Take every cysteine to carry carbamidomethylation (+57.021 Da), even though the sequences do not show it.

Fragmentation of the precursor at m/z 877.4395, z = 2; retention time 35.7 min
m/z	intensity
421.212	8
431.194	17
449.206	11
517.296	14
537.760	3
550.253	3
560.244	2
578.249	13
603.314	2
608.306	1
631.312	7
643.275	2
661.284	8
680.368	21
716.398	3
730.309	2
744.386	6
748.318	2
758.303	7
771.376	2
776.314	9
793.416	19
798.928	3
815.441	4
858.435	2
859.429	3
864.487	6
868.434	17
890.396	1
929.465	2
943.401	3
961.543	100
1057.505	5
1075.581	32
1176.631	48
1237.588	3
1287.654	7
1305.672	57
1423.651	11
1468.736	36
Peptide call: (fo)-EKYETNPALYGELAK
Assignment confidence: about even
Other possibilities: EK(fo)YETNPALYGELAK (less likely)
Neutral mass: 1752.864 Da
What each peak is for the leading candidate:
421.212: a3
431.194: b3-H2O
449.206: b3
517.296: y5
537.760: b9^2
550.253: a4
560.244: b4-H2O
578.249: b4
631.312: int. PALYGE
661.284: b5-H2O
680.368: y6
776.314: b6-NH3
798.928: y14^2
864.487: y8
868.434: p-H2O^2
890.396: b7
943.401: b8-H2O
961.543: y9
1057.505: b9-NH3
1075.581: y10
1176.631: y11
1237.588: b10
1287.654: y12-H2O
1305.672: y12
1423.651: b12
1468.736: y13

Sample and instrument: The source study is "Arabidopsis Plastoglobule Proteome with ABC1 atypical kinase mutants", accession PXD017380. The origin of the sample is Arabidopsis thaliana. Peptides were generated by digestion with trypsin. Which instrument? Q Exactive.